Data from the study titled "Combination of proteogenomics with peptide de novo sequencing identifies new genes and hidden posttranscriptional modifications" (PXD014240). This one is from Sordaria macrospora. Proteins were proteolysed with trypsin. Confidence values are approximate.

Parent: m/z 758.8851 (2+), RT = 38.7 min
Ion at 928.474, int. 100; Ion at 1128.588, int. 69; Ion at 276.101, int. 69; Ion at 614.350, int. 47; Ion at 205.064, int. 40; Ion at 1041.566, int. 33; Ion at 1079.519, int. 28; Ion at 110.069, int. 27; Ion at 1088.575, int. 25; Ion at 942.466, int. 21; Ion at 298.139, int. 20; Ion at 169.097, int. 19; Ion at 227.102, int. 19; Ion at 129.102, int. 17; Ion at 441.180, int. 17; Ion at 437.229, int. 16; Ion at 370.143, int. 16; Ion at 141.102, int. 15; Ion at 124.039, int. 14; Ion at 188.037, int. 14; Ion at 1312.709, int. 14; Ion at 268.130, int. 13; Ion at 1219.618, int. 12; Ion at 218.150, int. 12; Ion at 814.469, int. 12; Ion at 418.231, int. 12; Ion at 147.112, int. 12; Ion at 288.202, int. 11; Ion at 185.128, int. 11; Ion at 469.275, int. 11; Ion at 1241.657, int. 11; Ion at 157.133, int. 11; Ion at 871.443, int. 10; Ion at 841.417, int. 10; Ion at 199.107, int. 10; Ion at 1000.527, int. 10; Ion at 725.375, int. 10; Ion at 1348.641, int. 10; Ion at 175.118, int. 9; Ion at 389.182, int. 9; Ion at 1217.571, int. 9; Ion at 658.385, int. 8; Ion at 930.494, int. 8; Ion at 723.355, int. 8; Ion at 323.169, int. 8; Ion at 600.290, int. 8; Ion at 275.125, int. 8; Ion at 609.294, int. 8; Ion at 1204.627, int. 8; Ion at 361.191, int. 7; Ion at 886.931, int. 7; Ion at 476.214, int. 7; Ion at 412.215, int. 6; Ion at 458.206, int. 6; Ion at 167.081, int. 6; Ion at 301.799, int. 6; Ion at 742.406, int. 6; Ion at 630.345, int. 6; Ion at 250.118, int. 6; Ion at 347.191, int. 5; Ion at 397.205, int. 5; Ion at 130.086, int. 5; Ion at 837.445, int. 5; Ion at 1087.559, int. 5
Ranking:
* GM[Oxidation]ALSIGEQPVAEAK [99%]
Modified residues: oxidation on M2
Elemental formula: C64H109N17O23S
Bonds covered: 12 of 14
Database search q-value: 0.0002
Species: Sordaria macrospora
Explained peaks: [(129.10, "y1-H2O"), (130.09, "y1-NH3"), (147.11, "y1"), (157.13, "internal AL-CO"), (185.13, "internal AL"), (205.06, "b2"), (218.15, "y2"), (276.10, "b3"), (347.19, "y3"), (361.19, "a4"), (389.18, "b4"), (397.21, "internal PVAE"), (412.22, "b5-CH4SO"), (418.23, "y4"), (458.21, "b5-H2O"), (476.21, "b5"), (614.35, "y6"), (725.38, "y7-NH3"), (742.41, "y7"), (871.44, "y8"), (928.47, "y9"), (1041.57, "y10"), (1128.59, "y11"), (1241.66, "y12"), (1312.71, "y13")]